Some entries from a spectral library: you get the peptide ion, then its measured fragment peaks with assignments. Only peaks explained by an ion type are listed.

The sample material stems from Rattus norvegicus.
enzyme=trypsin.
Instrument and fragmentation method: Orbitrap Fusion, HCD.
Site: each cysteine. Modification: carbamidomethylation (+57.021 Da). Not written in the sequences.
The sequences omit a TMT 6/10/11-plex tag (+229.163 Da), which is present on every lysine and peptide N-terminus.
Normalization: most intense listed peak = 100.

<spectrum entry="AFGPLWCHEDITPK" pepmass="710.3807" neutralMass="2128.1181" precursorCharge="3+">
<peak_list>
  <ion mass="1061.54" intensity="12" assignment="b7"/>
  <ion mass="1033.55" intensity="10" assignment="a7"/>
  <ion mass="901.51" intensity="19" assignment="b6"/>
  <ion mass="873.52" intensity="23" assignment="a6"/>
  <ion mass="802.49" intensity="10" assignment="y5"/>
  <ion mass="715.43" intensity="70" assignment="b5"/>
  <ion mass="687.44" intensity="37" assignment="a5"/>
  <ion mass="602.35" intensity="10" assignment="b4"/>
  <ion mass="574.38" intensity="20" assignment="y3"/>
  <ion mass="542.17" intensity="11" assignment="int(CHED)"/>
  <ion mass="505.30" intensity="58" assignment="b3"/>
  <ion mass="473.33" intensity="100" assignment="y2"/>
  <ion mass="448.28" intensity="23" assignment="b2"/>
  <ion mass="382.14" intensity="14" assignment="int(HED)"/>
  <ion mass="376.28" intensity="35" assignment="y1"/>
  <ion mass="301.21" intensity="43" assignment="b1"/>
  <ion mass="273.21" intensity="17" assignment="a1"/>
  <ion mass="230.17" intensity="93" assignment="cleaved tag"/>
  <ion mass="159.09" intensity="46" assignment="W immonium"/>
</peak_list>
</spectrum>
Certainty: 99%

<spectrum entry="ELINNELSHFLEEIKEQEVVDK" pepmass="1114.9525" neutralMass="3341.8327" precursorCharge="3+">
<peak_list>
  <ion mass="1142.62" intensity="9" assignment="b8"/>
  <ion mass="1124.61" intensity="8" assignment="b8-H2O"/>
  <ion mass="1075.58" intensity="4" assignment="y7"/>
  <ion mass="1055.59" intensity="9" assignment="b7"/>
  <ion mass="942.51" intensity="22" assignment="b6"/>
  <ion mass="914.51" intensity="6" assignment="a6"/>
  <ion mass="813.47" intensity="11" assignment="b5"/>
  <ion mass="699.42" intensity="15" assignment="b4"/>
  <ion mass="689.44" intensity="4" assignment="y4"/>
  <ion mass="590.37" intensity="8" assignment="y3"/>
  <ion mass="585.38" intensity="19" assignment="b3"/>
  <ion mass="557.39" intensity="5" assignment="a3"/>
  <ion mass="491.30" intensity="8" assignment="y2"/>
  <ion mass="472.30" intensity="43" assignment="b2"/>
  <ion mass="444.30" intensity="12" assignment="a2"/>
  <ion mass="376.28" intensity="40" assignment="y1"/>
  <ion mass="372.17" intensity="5" assignment="int(SHF)"/>
  <ion mass="359.21" intensity="50" assignment="b1"/>
  <ion mass="358.14" intensity="5" assignment="int(NNE)"/>
  <ion mass="331.22" intensity="19" assignment="a1"/>
  <ion mass="285.13" intensity="5" assignment="int(HF)"/>
  <ion mass="230.17" intensity="100" assignment="cleaved tag"/>
  <ion mass="225.10" intensity="7" assignment="int(SH)"/>
  <ion mass="197.10" intensity="4" assignment="int(SH-CO)"/>
  <ion mass="120.08" intensity="4" assignment="F immonium"/>
</peak_list>
</spectrum>
Certainty: 99%

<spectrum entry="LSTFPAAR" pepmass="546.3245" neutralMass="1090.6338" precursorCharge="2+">
<peak_list>
  <ion mass="846.49" intensity="28" assignment="b6"/>
  <ion mass="818.50" intensity="12" assignment="a6"/>
  <ion mass="749.39" intensity="48" assignment="y7"/>
  <ion mass="678.40" intensity="100" assignment="b4"/>
  <ion mass="662.36" intensity="9" assignment="y6"/>
  <ion mass="660.39" intensity="14" assignment="b4-H2O"/>
  <ion mass="650.41" intensity="28" assignment="a4"/>
  <ion mass="561.31" intensity="12" assignment="y5"/>
  <ion mass="537.32" intensity="9" assignment="p-H2O++"/>
  <ion mass="531.33" intensity="59" assignment="b3"/>
  <ion mass="513.32" intensity="18" assignment="b3-H2O"/>
  <ion mass="503.34" intensity="10" assignment="a3"/>
  <ion mass="430.29" intensity="19" assignment="b2"/>
  <ion mass="414.25" intensity="23" assignment="y4"/>
  <ion mass="397.22" intensity="45" assignment="y4-NH3"/>
  <ion mass="343.25" intensity="22" assignment="b1"/>
  <ion mass="315.26" intensity="24" assignment="a1"/>
  <ion mass="240.13" intensity="14" assignment="int(PAA)"/>
  <ion mass="230.17" intensity="95" assignment="cleaved tag"/>
  <ion mass="229.13" intensity="14" assignment="y2-NH3"/>
  <ion mass="175.12" intensity="81" assignment="y1"/>
  <ion mass="169.10" intensity="14" assignment="int(PA)"/>
  <ion mass="158.09" intensity="20" assignment="y1-NH3"/>
  <ion mass="141.10" intensity="9" assignment="int(PA-CO)"/>
  <ion mass="120.08" intensity="22" assignment="F immonium"/>
</peak_list>
</spectrum>
Certainty: 99%

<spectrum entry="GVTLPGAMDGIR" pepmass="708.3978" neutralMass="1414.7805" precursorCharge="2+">
<peak_list>
  <ion mass="1128.59" intensity="6" assignment="b10"/>
  <ion mass="1071.57" intensity="9" assignment="b9"/>
  <ion mass="1030.53" intensity="11" assignment="y10"/>
  <ion mass="929.49" intensity="6" assignment="y9"/>
  <ion mass="825.50" intensity="11" assignment="b7"/>
  <ion mass="816.40" intensity="25" assignment="y8"/>
  <ion mass="799.38" intensity="8" assignment="y8-NH3"/>
  <ion mass="797.51" intensity="5" assignment="a7"/>
  <ion mass="754.47" intensity="13" assignment="b6"/>
  <ion mass="600.39" intensity="39" assignment="b4"/>
  <ion mass="582.38" intensity="6" assignment="b4-H2O"/>
  <ion mass="572.40" intensity="14" assignment="a4"/>
  <ion mass="487.31" intensity="51" assignment="b3"/>
  <ion mass="472.19" intensity="16" assignment="int(PGAMD)"/>
  <ion mass="469.30" intensity="9" assignment="b3-H2O"/>
  <ion mass="459.31" intensity="6" assignment="a3"/>
  <ion mass="386.26" intensity="21" assignment="b2"/>
  <ion mass="358.27" intensity="23" assignment="a2"/>
  <ion mass="345.22" intensity="100" assignment="y3"/>
  <ion mass="328.20" intensity="8" assignment="y3-NH3"/>
  <ion mass="287.19" intensity="19" assignment="b1"/>
  <ion mass="259.20" intensity="6" assignment="a1"/>
  <ion mass="230.17" intensity="42" assignment="cleaved tag"/>
  <ion mass="226.12" intensity="11" assignment="int(PGA)"/>
  <ion mass="175.12" intensity="36" assignment="y1"/>
  <ion mass="158.09" intensity="11" assignment="y1-NH3"/>
</peak_list>
</spectrum>
Certainty: 99%